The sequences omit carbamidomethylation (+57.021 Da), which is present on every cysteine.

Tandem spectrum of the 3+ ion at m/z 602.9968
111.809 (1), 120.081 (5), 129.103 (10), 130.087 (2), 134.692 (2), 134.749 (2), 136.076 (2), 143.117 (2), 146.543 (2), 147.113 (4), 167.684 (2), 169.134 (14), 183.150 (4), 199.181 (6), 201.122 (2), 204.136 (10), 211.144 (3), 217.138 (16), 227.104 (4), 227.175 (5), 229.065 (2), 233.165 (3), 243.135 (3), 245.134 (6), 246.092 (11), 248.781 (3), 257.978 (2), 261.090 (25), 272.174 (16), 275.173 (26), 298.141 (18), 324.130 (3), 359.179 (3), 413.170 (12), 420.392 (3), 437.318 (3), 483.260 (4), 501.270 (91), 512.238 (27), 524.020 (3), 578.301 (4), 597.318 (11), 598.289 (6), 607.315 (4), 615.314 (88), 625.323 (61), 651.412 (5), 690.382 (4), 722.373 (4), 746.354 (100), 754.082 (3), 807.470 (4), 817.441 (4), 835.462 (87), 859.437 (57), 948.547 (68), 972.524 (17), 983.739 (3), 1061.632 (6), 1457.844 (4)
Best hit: IPAEDVPLLLMNPEAGK - near certain, 99%
Modifications: none
Formula: C81H135N19O25S
Calculated mass: 1805.9597 Da
Protein: DNA-directed RNA polymerase III subunit RPC1 (POLR3A, O14802)
Measured neutral mass: 1805.969 Da
Order not shown by the fragments: I1-P2, A3-V6, P13-E14
Matched peaks: {"y1-H2O": 129.103, "y1-NH3": 130.087, "y1": 147.113, "a2": 183.150, "int(LL-CO)": 199.181, "y2": 204.136, "b2": 211.144, "int(LM-CO)": 217.138, "int(PE)": 227.104, "int(LL)": 227.175, "int(LM)": 245.134, "int(MN)": 246.092, "y3": 275.173, "int(PAE)": 298.141, "int(LMN)": 359.179, "int(PAED)": 413.170, "int(PLLL)": 437.318, "y5-H2O": 483.260, "y5": 501.270, "int(PAEDV)": 512.238, "parent-NH3+++": 597.318, "y6-NH3": 598.289, "b6-H2O": 607.315, "y6": 615.314, "b6": 625.323, "b7": 722.373, "y7": 746.354, "a8": 807.470, "b8": 835.462, "y8": 859.437, "b9": 948.547, "y9": 972.524, "b10": 1061.632}

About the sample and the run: Sampled organism(s): Homo sapiens. The protease here was trypsin. Fragmented using HCD.